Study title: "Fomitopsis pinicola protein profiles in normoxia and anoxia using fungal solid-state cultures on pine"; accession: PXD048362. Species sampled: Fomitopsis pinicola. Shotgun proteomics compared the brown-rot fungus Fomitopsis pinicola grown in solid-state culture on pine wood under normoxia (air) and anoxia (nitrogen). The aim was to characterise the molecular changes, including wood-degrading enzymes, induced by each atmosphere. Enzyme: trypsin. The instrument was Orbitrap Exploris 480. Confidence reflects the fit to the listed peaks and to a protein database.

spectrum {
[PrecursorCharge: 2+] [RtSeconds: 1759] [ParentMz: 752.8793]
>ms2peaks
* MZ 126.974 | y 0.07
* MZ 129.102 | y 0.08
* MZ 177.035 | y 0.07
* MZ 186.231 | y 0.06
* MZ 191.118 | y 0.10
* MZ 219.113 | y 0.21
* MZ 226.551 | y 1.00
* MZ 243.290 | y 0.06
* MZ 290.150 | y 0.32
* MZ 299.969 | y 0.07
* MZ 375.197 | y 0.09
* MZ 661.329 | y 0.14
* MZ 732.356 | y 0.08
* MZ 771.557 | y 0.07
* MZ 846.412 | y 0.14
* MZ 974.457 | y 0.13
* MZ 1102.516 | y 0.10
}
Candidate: AFALQQNASGAAGGNK [high, 99%]
Modified residues: none; Elemental formula: C63H101N21O22; Calculated mass: 1503.7430 Da; Error: +0.7 ppm; Share of listed intensity explained: 50%; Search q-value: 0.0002; Measured neutral mass: 1503.744 Da; Order taken from the database: A1-F2, S9-A12, G13-K16
Peak labels: {"129.102": "y1-H2O+", "191.118": "a2+", "219.113": "b2+", "290.150": "b3+", "375.197": "y4+", "661.329": "y8+", "732.356": "y9+", "846.412": "y10+", "974.457": "y11+", "1102.516": "y12+"}